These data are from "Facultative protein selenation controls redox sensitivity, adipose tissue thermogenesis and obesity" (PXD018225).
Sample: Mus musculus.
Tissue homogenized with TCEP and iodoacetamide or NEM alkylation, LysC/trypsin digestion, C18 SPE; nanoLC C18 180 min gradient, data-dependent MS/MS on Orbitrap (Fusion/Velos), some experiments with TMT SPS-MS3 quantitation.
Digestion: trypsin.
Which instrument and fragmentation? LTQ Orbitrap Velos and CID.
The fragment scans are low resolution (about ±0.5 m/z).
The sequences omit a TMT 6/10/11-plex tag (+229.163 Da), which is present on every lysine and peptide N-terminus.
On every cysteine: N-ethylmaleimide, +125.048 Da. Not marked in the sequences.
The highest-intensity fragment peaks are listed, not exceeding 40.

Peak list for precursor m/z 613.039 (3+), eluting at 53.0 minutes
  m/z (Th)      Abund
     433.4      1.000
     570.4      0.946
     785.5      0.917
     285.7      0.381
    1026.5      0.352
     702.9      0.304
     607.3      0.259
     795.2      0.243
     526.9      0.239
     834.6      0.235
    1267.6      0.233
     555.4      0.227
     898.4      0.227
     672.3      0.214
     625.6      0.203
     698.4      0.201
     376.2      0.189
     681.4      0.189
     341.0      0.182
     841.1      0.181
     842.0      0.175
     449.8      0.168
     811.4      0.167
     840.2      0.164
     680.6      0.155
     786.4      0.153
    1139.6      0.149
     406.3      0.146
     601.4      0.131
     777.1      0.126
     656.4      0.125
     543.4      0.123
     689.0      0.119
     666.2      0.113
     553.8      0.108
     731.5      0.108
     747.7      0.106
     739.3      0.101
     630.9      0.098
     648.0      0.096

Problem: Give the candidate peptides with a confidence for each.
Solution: IAELELQLQHGK
Confidence in the match: high

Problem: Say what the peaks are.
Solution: [(285.7, "y3++"), (376.2, "y1+"), (406.3, "y5++"), (433.4, "y2+"), (449.8, "b6++"), (526.9, "y7++"), (543.4, "b3+"), (570.4, "y3+ or b8++"), (607.3, "precursor-H2O+++"), (625.6, "b9-H2O++"), (648.0, "y9++"), (656.4, "b4+"), (681.4, "y4-NH3+"), (698.4, "y4+"), (702.9, "b10++"), (731.5, "b11++"), (747.7, "y11++"), (785.5, "b5+"), (786.4, "b5+ isotope"), (811.4, "y5+"), (898.4, "b6+"), (1026.5, "b7+"), (1139.6, "b8+"), (1267.6, "b9+")]

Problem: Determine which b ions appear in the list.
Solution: b3, b4, b5, b6, b7, b8, b9, b10 and b11.